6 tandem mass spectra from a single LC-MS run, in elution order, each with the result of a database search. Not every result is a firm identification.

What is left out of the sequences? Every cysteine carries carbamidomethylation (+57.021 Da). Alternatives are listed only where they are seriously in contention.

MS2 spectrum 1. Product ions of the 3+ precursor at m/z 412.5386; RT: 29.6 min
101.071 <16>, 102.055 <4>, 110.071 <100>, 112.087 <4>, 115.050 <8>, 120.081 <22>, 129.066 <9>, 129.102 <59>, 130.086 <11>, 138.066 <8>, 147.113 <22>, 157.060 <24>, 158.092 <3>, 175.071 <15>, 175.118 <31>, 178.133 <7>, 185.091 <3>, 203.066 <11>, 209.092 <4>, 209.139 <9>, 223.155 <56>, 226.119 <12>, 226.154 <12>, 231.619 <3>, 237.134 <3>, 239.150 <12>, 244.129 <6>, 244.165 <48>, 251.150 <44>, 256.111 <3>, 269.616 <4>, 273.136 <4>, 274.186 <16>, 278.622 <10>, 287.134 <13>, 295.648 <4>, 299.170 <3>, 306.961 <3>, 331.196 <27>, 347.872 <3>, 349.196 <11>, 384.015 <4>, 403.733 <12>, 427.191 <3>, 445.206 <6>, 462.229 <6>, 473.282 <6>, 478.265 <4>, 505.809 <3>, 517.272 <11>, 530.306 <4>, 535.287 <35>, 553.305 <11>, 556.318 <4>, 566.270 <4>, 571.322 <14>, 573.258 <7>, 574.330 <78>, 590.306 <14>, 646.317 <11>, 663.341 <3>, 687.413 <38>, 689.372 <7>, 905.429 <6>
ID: SDKNQQGFSPK
Match confidence: very high, 99%
Molecular formula: C52H82N16O19; Protein's organism: Homo sapiens; Order not shown by the fragments: S1-D2, K3-N4
Assignments:
101.071 <16> (imm(Q)), 102.055 <4> (unknown), 110.071 <100> (unknown), 112.087 <4> (unknown), 115.050 <8> (unknown), 120.081 <22> (imm(F)), 129.066 <9> (unknown), 129.102 <59> (y1-H2O), 130.086 <11> (y1-NH3), 138.066 <8> (unknown), 147.113 <22> (y1), 157.060 <24> (unknown), 158.092 <3> (unknown), 175.071 <15> (a2), 175.118 <31> (unknown), 178.133 <7> (unknown), 185.091 <3> (unknown), 203.066 <11> (b2), 209.092 <4> (unknown), 209.139 <9> (unknown), 223.155 <56> (unknown), 226.119 <12> (unknown), 226.154 <12> (y2-H2O), 231.619 <3> (unknown), 237.134 <3> (unknown), 239.150 <12> (unknown), 244.129 <6> (unknown), 244.165 <48> (y2), 251.150 <44> (unknown), 256.111 <3> (unknown), 269.616 <4> (unknown), 273.136 <4> (unknown), 274.186 <16> (unknown), 278.622 <10> (b5-NH3²⁺), 287.134 <13> (b5²⁺), 295.648 <4> (unknown), 299.170 <3> (unknown), 306.961 <3> (unknown), 331.196 <27> (y3), 347.872 <3> (unknown), 349.196 <11> (unknown), 384.015 <4> (unknown), 403.733 <12> (unknown), 427.191 <3> (b4-H2O), 445.206 <6> (b4), 462.229 <6> (unknown), 473.282 <6> (unknown), 478.265 <4> (y4), 505.809 <3> (unknown), 517.272 <11> (y9²⁺), 530.306 <4> (unknown), 535.287 <35> (y5), 553.305 <11> (unknown), 556.318 <4> (unknown), 566.270 <4> (y10-NH3²⁺), 571.322 <14> (unknown), 573.258 <7> (b5), 574.330 <78> (unknown), 590.306 <14> (unknown), 646.317 <11> (y6-NH3), 663.341 <3> (y6), 687.413 <38> (unknown), 689.372 <7> (unknown), 905.429 <6> (unknown)

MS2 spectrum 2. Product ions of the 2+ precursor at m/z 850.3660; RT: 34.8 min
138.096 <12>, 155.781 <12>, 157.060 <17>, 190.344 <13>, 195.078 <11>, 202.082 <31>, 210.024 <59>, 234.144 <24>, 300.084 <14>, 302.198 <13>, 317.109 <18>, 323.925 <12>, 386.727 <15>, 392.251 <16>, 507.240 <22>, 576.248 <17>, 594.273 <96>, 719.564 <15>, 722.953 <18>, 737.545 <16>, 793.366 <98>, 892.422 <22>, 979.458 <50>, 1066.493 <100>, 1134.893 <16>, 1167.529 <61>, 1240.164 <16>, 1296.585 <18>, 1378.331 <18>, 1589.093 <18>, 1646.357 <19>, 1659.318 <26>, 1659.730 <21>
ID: SNDSETSSVAQSGSESK
Match confidence: moderate, 65%
Not ruled out: SNN(deam)SETSSVAQSGSESK (very low, 20%)
The fragments do not clearly separate these candidates.
Assignments under the best match:
138.096 <12> (unknown), 155.781 <12> (unknown), 157.060 <17> (unknown), 190.344 <13> (unknown), 195.078 <11> (unknown), 202.082 <31> (b2), 210.024 <59> (unknown), 234.144 <24> (y2), 300.084 <14> (b3-NH3), 302.198 <13> (unknown), 317.109 <18> (b3), 323.925 <12> (unknown), 386.727 <15> (unknown), 392.251 <16> (unknown), 507.240 <22> (y5), 576.248 <17> (unknown), 594.273 <96> (y6), 719.564 <15> (unknown), 722.953 <18> (unknown), 737.545 <16> (unknown), 793.366 <98> (y8), 892.422 <22> (y9), 979.458 <50> (y10), 1066.493 <100> (y11), 1134.893 <16> (unknown), 1167.529 <61> (y12), 1240.164 <16> (unknown), 1296.585 <18> (y13), 1378.331 <18> (unknown), 1589.093 <18> (unknown), 1646.357 <19> (unknown), 1659.318 <26> (unknown), 1659.730 <21> (unknown)

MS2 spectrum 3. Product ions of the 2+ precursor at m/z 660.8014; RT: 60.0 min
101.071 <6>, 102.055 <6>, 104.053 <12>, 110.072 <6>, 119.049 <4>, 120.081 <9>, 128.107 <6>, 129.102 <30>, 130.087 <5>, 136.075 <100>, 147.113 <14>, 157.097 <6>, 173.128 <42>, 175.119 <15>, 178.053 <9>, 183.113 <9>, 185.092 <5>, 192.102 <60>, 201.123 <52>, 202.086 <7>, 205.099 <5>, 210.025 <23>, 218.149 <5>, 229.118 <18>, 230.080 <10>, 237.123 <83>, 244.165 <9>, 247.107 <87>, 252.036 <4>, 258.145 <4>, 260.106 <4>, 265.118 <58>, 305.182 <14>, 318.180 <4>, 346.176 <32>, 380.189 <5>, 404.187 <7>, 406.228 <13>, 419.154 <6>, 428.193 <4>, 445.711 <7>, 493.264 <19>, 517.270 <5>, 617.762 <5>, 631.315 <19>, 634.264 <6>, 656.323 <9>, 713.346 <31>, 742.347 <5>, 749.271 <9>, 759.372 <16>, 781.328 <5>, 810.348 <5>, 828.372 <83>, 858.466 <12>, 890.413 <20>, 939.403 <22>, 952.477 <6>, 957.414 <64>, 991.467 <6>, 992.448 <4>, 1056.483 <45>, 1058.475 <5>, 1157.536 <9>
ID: YTVEN(deam)GYSTSAK
Match confidence: very high, 99%
Molecular formula: C57H85N13O23; Protein's organism: Homo sapiens; Order not shown by the fragments: none
Assignments:
101.071 <6> (unknown), 102.055 <6> (imm(E)), 104.053 <12> (unknown), 110.072 <6> (unknown), 119.049 <4> (unknown), 120.081 <9> (unknown), 128.107 <6> (unknown), 129.102 <30> (y1-H2O), 130.087 <5> (y1-NH3), 136.075 <100> (imm(Y)), 147.113 <14> (y1), 157.097 <6> (unknown), 173.128 <42> (unknown), 175.119 <15> (unknown), 178.053 <9> (unknown), 183.113 <9> (unknown), 185.092 <5> (unknown), 192.102 <60> (unknown), 201.123 <52> (y2-NH3), 202.086 <7> (unknown), 205.099 <5> (unknown), 210.025 <23> (unknown), 218.149 <5> (y2), 229.118 <18> (VE internal), 230.080 <10> (unknown), 237.123 <83> (a2), 244.165 <9> (unknown), 247.107 <87> (b2-H2O), 252.036 <4> (unknown), 258.145 <4> (unknown), 260.106 <4> (unknown), 265.118 <58> (b2), 305.182 <14> (y3), 318.180 <4> (unknown), 346.176 <32> (b3-H2O), 380.189 <5> (unknown), 404.187 <7> (unknown), 406.228 <13> (y4), 419.154 <6> (unknown), 428.193 <4> (unknown), 445.711 <7> (unknown), 493.264 <19> (y5), 517.270 <5> (unknown), 617.762 <5> (unknown), 631.315 <19> (unknown), 634.264 <6> (unknown), 656.323 <9> (y6), 713.346 <31> (y7), 742.347 <5> (unknown), 749.271 <9> (unknown), 759.372 <16> (unknown), 781.328 <5> (unknown), 810.348 <5> (unknown), 828.372 <83> (y8), 858.466 <12> (unknown), 890.413 <20> (unknown), 939.403 <22> (y9-H2O), 952.477 <6> (unknown), 957.414 <64> (y9), 991.467 <6> (unknown), 992.448 <4> (unknown), 1056.483 <45> (y10), 1058.475 <5> (unknown), 1157.536 <9> (y11)

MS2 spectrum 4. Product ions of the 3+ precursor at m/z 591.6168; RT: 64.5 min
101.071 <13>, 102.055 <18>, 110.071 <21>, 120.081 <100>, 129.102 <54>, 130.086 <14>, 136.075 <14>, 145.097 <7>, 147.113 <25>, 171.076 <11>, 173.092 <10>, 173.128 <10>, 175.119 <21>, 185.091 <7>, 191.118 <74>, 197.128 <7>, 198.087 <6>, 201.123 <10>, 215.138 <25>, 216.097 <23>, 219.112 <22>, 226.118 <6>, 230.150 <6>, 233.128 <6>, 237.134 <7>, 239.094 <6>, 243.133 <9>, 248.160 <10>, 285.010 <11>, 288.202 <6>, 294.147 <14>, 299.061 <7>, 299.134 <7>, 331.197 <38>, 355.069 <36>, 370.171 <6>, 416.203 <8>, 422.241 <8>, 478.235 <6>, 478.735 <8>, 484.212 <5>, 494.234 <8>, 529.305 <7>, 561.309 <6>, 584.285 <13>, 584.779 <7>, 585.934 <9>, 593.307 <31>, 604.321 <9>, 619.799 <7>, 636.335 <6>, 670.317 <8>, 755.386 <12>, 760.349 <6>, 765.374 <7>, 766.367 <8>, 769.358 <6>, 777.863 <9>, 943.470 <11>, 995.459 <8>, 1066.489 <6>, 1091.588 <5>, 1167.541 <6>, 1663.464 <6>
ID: AFTNTATATEEDVKM(ox)K
Match confidence: very high, 99%
Molecular formula: C74H121N19O29S; Protein's organism: Homo sapiens; Order not shown by the fragments: A1-F2, T3-N4, T9-E10, D12-V13
Assignments:
101.071 <13> (unknown), 102.055 <18> (imm(E)), 110.071 <21> (unknown), 120.081 <100> (imm(F)), 129.102 <54> (y1-H2O), 130.086 <14> (y1-NH3), 136.075 <14> (unknown), 145.097 <7> (unknown), 147.113 <25> (y1), 171.076 <11> (unknown), 173.092 <10> (unknown), 173.128 <10> (unknown), 175.119 <21> (unknown), 185.091 <7> (unknown), 191.118 <74> (a2), 197.128 <7> (unknown), 198.087 <6> (unknown), 201.123 <10> (unknown), 215.138 <25> (unknown), 216.097 <23> (unknown), 219.112 <22> (b2), 226.118 <6> (unknown), 230.150 <6> (y2-CH4SO), 233.128 <6> (unknown), 237.134 <7> (unknown), 239.094 <6> (unknown), 243.133 <9> (unknown), 248.160 <10> (unknown), 285.010 <11> (unknown), 288.202 <6> (unknown), 294.147 <14> (y2), 299.061 <7> (unknown), 299.134 <7> (unknown), 331.197 <38> (unknown), 355.069 <36> (unknown), 370.171 <6> (unknown), 416.203 <8> (unknown), 422.241 <8> (y3), 478.235 <6> (unknown), 478.735 <8> (unknown), 484.212 <5> (unknown), 494.234 <8> (unknown), 529.305 <7> (unknown), 561.309 <6> (unknown), 584.285 <13> (y10²⁺), 584.779 <7> (unknown), 585.934 <9> (p-NH3³⁺), 593.307 <31> (unknown), 604.321 <9> (unknown), 619.799 <7> (y11²⁺), 636.335 <6> (y5), 670.317 <8> (y12²⁺), 755.386 <12> (unknown), 760.349 <6> (b8-H2O), 765.374 <7> (y6), 766.367 <8> (unknown), 769.358 <6> (y14-NH3²⁺), 777.863 <9> (y14²⁺), 943.470 <11> (unknown), 995.459 <8> (y8), 1066.489 <6> (y9), 1091.588 <5> (unknown), 1167.541 <6> (y10), 1663.464 <6> (unknown)

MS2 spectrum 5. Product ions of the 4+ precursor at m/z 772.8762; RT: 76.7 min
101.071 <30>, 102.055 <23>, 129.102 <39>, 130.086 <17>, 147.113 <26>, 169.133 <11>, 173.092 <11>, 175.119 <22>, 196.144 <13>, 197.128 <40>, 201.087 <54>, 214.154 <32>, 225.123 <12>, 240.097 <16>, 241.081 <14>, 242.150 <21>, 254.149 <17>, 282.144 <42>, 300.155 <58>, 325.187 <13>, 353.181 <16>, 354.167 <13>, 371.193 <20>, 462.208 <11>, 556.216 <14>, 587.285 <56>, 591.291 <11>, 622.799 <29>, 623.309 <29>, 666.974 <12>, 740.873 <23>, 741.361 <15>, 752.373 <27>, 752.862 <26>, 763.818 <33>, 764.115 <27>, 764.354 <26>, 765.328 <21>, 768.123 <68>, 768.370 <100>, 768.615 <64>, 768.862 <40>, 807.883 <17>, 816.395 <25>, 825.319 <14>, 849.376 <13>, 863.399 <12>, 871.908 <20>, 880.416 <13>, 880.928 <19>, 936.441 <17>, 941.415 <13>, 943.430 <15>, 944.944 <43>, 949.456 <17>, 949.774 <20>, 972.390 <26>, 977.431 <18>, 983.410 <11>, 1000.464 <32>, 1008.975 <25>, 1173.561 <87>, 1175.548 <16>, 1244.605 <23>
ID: QLEEEKNSLQEQQEEEEEARKNLEK via the M+1 peak
Match confidence: high, 90%
Molecular formula: C126H207N37O53; Protein's organism: Homo sapiens; Order not shown by the fragments: Q1-L2, E4-L9, E14-E24
Assignments:
101.071 <30> (a1), 102.055 <23> (imm(E)), 129.102 <39> (y1-H2O), 130.086 <17> (y1-NH3), 147.113 <26> (y1), 169.133 <11> (unknown), 173.092 <11> (EA-CO internal), 175.119 <22> (unknown), 196.144 <13> (unknown), 197.128 <40> (unknown), 201.087 <54> (EA internal), 214.154 <32> (a2), 225.123 <12> (b2-NH3), 240.097 <16> (unknown), 241.081 <14> (unknown), 242.150 <21> (b2), 254.149 <17> (unknown), 282.144 <42> (unknown), 300.155 <58> (unknown), 325.187 <13> (unknown), 353.181 <16> (b3-H2O), 354.167 <13> (b3-NH3), 371.193 <20> (b3), 462.208 <11> (unknown), 556.216 <14> (unknown), 587.285 <56> (y14³⁺), 591.291 <11> (b10-H2O²⁺), 622.799 <29> (unknown), 623.309 <29> (unknown), 666.974 <12> (unknown), 740.873 <23> (unknown), 741.361 <15> (unknown), 752.373 <27> (y12²⁺), 752.862 <26> (unknown), 763.818 <33> (unknown), 764.115 <27> (unknown), 764.354 <26> (unknown), 765.328 <21> (unknown), 768.123 <68> (p-H2O⁴⁺), 768.370 <100> (p-NH3⁴⁺), 768.615 <64> (p-NH3⁴⁺+i), 768.862 <40> (p-NH3⁴⁺+2i), 807.883 <17> (y13-NH3²⁺), 816.395 <25> (y13²⁺), 825.319 <14> (unknown), 849.376 <13> (unknown), 863.399 <12> (unknown), 871.908 <20> (y14-NH3²⁺), 880.416 <13> (y14²⁺), 880.928 <19> (unknown), 936.441 <17> (y15-NH3²⁺), 941.415 <13> (b8-NH3), 943.430 <15> (unknown), 944.944 <43> (y15²⁺), 949.456 <17> (y23³⁺), 949.774 <20> (unknown), 972.390 <26> (unknown), 977.431 <18> (b16-H2O²⁺), 983.410 <11> (unknown), 1000.464 <32> (y16-NH3²⁺), 1008.975 <25> (y16²⁺), 1173.561 <87> (unknown), 1175.548 <16> (unknown), 1244.605 <23> (unknown)

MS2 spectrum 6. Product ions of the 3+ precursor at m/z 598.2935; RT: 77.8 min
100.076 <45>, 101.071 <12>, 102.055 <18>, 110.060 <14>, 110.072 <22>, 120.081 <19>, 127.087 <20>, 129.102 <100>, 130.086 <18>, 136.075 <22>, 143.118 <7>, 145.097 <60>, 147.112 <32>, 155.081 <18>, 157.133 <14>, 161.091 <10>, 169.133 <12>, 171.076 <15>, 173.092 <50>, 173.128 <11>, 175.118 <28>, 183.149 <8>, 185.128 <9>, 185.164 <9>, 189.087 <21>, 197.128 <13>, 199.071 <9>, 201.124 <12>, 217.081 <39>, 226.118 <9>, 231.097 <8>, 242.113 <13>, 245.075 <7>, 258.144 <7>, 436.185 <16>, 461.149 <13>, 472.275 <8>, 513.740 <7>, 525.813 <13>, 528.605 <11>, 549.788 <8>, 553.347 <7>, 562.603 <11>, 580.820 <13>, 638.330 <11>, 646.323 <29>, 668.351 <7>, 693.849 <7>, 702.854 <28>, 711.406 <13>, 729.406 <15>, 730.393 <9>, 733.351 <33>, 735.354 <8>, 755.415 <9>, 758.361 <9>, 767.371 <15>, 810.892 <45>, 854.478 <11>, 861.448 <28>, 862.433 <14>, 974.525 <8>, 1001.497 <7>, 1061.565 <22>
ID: ATSEEDVSIKSPICEK
Match confidence: very high, 99%
Molecular formula: C74H125N19O30S; Protein's organism: Homo sapiens; Order not shown by the fragments: A1-T2, P12-I13, C14-E15
Assignments:
100.076 <45> (unknown), 101.071 <12> (unknown), 102.055 <18> (imm(E)), 110.060 <14> (unknown), 110.072 <22> (unknown), 120.081 <19> (unknown), 127.087 <20> (unknown), 129.102 <100> (y1-H2O), 130.086 <18> (y1-NH3), 136.075 <22> (unknown), 143.118 <7> (unknown), 145.097 <60> (a2), 147.112 <32> (y1), 155.081 <18> (b2-H2O), 157.133 <14> (unknown), 161.091 <10> (TS-CO internal), 169.133 <12> (unknown), 171.076 <15> (TS-H2O internal), 173.092 <50> (b2), 173.128 <11> (SI-CO internal), 175.118 <28> (unknown), 183.149 <8> (unknown), 185.128 <9> (unknown), 185.164 <9> (unknown), 189.087 <21> (TS internal), 197.128 <13> (unknown), 199.071 <9> (SE-H2O internal), 201.124 <12> (SI internal), 217.081 <39> (SE internal), 226.118 <9> (unknown), 231.097 <8> (unknown), 242.113 <13> (b3-H2O), 245.075 <7> (ED internal), 258.144 <7> (y2-H2O), 436.185 <16> (y3), 461.149 <13> (SEED internal), 472.275 <8> (unknown), 513.740 <7> (unknown), 525.813 <13> (unknown), 528.605 <11> (unknown), 549.788 <8> (unknown), 553.347 <7> (unknown), 562.603 <11> (unknown), 580.820 <13> (y10²⁺), 638.330 <11> (y11²⁺), 646.323 <29> (y5), 668.351 <7> (unknown), 693.849 <7> (y12-H2O²⁺), 702.854 <28> (y12²⁺), 711.406 <13> (unknown), 729.406 <15> (unknown), 730.393 <9> (unknown), 733.351 <33> (y6), 735.354 <8> (unknown), 755.415 <9> (unknown), 758.361 <9> (unknown), 767.371 <15> (y13²⁺), 810.892 <45> (y14²⁺), 854.478 <11> (unknown), 861.448 <28> (y7), 862.433 <14> (unknown), 974.525 <8> (y8), 1001.497 <7> (unknown), 1061.565 <22> (y9)

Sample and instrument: The origin of the sample is Homo sapiens. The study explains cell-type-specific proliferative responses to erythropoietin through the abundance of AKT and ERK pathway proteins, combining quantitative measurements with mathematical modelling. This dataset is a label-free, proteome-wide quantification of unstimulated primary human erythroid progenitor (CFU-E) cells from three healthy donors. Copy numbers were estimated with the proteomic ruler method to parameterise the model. Experimental condition: strain: primary erythroid progenitor (CFU-E) cells; material: whole cell lysate; clinical group: healthy donor; treatment: unstimulated, growth factor deprived; method: label-free LC-MS/MS, Q Exactive. Proteins were cut into peptides with trypsin. Fragmentation = HCD.